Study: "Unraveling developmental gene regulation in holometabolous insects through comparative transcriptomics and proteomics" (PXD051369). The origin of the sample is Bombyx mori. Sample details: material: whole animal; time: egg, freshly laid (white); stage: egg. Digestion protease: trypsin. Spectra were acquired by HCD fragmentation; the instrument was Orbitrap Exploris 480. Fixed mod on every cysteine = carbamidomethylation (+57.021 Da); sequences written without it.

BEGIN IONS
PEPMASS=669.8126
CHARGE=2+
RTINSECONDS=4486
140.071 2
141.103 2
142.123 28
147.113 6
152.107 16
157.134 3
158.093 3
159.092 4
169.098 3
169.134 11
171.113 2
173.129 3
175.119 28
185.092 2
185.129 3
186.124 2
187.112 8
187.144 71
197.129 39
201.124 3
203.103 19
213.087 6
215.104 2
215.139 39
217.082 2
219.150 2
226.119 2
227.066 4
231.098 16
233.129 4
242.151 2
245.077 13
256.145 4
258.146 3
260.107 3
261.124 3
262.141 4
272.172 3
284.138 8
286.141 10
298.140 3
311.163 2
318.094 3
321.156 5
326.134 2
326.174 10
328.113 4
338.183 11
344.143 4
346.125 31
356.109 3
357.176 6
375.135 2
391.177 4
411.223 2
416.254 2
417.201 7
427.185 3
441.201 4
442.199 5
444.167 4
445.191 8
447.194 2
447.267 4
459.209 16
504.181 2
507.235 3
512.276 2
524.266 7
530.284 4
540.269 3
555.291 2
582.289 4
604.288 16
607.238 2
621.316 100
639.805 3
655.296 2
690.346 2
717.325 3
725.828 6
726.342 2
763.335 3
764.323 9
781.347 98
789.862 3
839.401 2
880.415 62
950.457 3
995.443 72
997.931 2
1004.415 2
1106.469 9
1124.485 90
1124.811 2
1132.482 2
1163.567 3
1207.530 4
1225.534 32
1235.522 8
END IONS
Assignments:
mz,ion
158.09,y1-NH3
159.09,imm(W)
175.12,y1
187.14,a2
197.13,b2-H2O
203.10,int(TE-CO)
213.09,int(TE-H2O)
215.10,int(DV)
215.14,b2
217.08,int(ED-CO)
227.07,int(ED-H2O)
231.10,int(TE)
245.08,int(ED)
256.15,int(PW-CO)
260.11,int(VC)
284.14,int(PW)
321.16,y2-NH3
326.13,int(EDV-H2O)
326.17,b3-H2O
328.11,int(TED-H2O)
338.18,y2
344.14,int(EDV)
346.13,int(TED)
375.14,int(DVC)
391.18,y5²⁺
441.20,b4-H2O
445.19,int(TEDV)
459.21,b4
504.18,int(EDVC)
507.24,y3-NH3
524.27,y3
540.27,b5-H2O
604.29,y4-NH3
607.24,int(CPWY)
621.32,y4
764.32,y5-NH3
781.35,y5
880.42,y6
995.44,y7
1106.47,y8-H2O
1124.49,y8
1207.53,y9-H2O
1225.53,y9
Candidate peptides:
  LTEDVCPWYR | 0.99
Modifications: only the fixed ones; Precursor error: +2.4 ppm; Bonds covered: 9 of 9; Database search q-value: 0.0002; Species: Bombyx mori; Neutral mass: 1337.611 Da